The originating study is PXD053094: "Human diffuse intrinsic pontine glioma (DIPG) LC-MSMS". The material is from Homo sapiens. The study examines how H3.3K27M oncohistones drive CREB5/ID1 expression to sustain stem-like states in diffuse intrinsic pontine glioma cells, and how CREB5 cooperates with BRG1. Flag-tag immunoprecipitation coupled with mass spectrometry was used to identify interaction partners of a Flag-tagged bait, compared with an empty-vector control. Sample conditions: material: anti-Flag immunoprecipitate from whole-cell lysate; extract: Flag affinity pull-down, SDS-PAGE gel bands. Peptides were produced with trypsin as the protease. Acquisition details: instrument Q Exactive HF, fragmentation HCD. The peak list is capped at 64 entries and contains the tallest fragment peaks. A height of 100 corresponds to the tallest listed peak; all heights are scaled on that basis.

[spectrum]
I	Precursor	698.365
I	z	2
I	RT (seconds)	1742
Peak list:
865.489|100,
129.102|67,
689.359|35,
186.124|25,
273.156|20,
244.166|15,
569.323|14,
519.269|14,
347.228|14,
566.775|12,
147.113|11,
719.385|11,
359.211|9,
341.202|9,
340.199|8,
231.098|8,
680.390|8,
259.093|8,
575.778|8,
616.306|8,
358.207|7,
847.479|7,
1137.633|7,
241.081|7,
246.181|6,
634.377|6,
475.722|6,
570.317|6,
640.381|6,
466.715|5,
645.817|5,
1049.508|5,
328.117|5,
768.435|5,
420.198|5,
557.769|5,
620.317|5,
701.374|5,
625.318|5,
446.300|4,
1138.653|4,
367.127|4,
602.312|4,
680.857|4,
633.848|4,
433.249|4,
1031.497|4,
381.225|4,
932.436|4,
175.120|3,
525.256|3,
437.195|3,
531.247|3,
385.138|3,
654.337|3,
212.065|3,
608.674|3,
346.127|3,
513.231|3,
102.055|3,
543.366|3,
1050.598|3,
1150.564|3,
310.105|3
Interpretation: EESGKPGAH(+57.02)VTVK
ID confidence: highly likely, 90%
Modifications: carbamidomethylation on H9 | Chemical formula: C59H98N18O21 | Share of listed intensity explained: 79% | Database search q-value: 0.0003 | Protein match: Heterogeneous nuclear ribonucleoproteins A2/B1 (HNRNPA2B1, P22626) | Location: 100-112 | Measured neutral mass: 1394.715 Da | Residues the ladder does not order: G4-K5, G7-A8
Explained peaks:
* 102.055 = a1
* 129.102 = y1-H2O
* 147.113 = y1
* 186.124 = GK internal
* 231.098 = a2
* 241.081 = b2-H2O
* 246.181 = y2
* 259.093 = b2
* 273.156 = SGK internal
* 328.117 = b3-H2O
* 340.199 = GKPG internal
* 346.127 = b3
* 347.228 = y3
* 385.138 = b4-H2O
* 420.198 = PGAH(+57.02) internal
* 433.249 = y8++
* 446.300 = y4
* 466.715 = b9-H2O++
* 475.722 = b9++
* 513.231 = b5-H2O
* 519.269 = PGAH(+57.02)V internal
* 525.256 = b10++
* 531.247 = b5
* 566.775 = b11-H2O++
* 569.323 = y11++
* 575.778 = b11++
* 616.306 = b12-H2O++
* 620.317 = PGAH(+57.02)VT internal
* 625.318 = b12++
* 633.848 = y12++
* 640.381 = y5
* 689.359 = parent-H2O++
* 768.435 = y7
* 847.479 = y8-H2O
* 865.489 = y8
* 932.436 = b9-H2O
* 1031.497 = b10-H2O
* 1049.508 = b10
* 1050.598 = y10
* 1137.633 = y11
* 1150.564 = b11